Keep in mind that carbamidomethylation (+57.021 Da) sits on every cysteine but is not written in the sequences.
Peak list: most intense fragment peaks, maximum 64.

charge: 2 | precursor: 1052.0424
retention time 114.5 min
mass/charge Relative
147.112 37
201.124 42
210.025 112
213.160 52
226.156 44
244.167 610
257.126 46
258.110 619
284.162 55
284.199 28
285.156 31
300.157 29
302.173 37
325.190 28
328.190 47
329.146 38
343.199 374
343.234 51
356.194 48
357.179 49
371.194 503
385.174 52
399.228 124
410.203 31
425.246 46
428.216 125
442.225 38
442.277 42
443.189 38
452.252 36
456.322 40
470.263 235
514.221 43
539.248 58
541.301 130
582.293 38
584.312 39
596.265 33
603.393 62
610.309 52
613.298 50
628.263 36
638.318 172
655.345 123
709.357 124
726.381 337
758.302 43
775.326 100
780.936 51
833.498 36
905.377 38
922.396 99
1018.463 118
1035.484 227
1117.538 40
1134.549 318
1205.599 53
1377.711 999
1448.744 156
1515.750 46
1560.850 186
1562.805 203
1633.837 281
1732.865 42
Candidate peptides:
* AADIVANAPATDENFFLVPK | very strong, 99%
Modifications: none
Theoretical neutral mass: 2102.0684 Da
Mass error: +0.9 ppm
Cleavages seen: 11 of 19
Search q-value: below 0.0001
Measured neutral mass: 2102.070 Da
Labelled peaks: y1 at 147.112; int IV at 213.160; y2-H2O at 226.156; y2 at 244.167; int ANA at 257.126; b3 at 258.110; int IVA at 284.199; int VAN at 285.156; int ADI at 300.157; int DIV at 328.190; a4 at 343.199; y3 at 343.234; int VANA at 356.194; b4 at 371.194; int PATD at 385.174; int ADIV at 399.228; b5-H2O at 452.252; y4 at 456.322; b5 at 470.263; int PATDE at 514.221; b6 at 541.301; y5 at 603.393; int PATDEN at 628.263; b7-NH3 at 638.318; b7 at 655.345; b8-NH3 at 709.357; b8 at 726.381; y12 at 1377.711; y13 at 1448.744; y14 at 1562.805; y15 at 1633.837

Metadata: enzyme=trypsin. The experiment used Q Exactive as its mass spectrometer.